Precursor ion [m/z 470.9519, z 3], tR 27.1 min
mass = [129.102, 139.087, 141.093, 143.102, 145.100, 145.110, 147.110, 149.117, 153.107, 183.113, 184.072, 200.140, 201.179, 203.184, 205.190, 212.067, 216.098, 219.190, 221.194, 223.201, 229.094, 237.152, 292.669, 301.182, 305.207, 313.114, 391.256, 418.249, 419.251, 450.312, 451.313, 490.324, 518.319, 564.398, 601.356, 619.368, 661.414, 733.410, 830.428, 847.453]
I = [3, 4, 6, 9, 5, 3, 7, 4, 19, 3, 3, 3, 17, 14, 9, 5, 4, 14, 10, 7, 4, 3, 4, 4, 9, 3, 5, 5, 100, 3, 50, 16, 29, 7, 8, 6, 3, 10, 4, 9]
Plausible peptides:
1. (+304.21)-NVTNNLK(+304.21) [99%]
Modifications: an iTRAQ 8-plex tag on the N-terminus and an iTRAQ 8-plex tag on K7
Molecular formula: C47[13C]14H107N17[15N]2O18
Theoretical neutral mass: 1409.8452 Da
Explained intensity: 59%
Order not shown by the fragments: none
Ions assigned: int(TN) at 216.098, int(NN) at 229.094, a1 at 391.256, b1 at 419.251, y1 at 451.313, a2 at 490.324, b2 at 518.319, y2 at 564.398, b3-18 at 601.356, b3 at 619.368, y3-17 at 661.414, b4 at 733.410, b5-17 at 830.428, b5 at 847.453

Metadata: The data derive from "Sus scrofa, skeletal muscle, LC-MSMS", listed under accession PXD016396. The sample was taken from Sus scrofa domesticus. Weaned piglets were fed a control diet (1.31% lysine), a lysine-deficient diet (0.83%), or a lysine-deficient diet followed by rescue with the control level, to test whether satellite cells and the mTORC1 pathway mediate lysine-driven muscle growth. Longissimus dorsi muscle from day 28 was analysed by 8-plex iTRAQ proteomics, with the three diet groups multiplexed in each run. Recorded for this sample: run type: fraction series; strain: Duroc x Landrace x Large White crossbred; material: longissimus dorsi skeletal muscle; multiplexed diets: control (1.31% lysine), lysine deficiency (0.83% lysine), lysine rescue, pooled reference; fraction: 14. The sample was digested using trypsin. The instrument was Orbitrap Fusion, and the fragmentation method was HCD.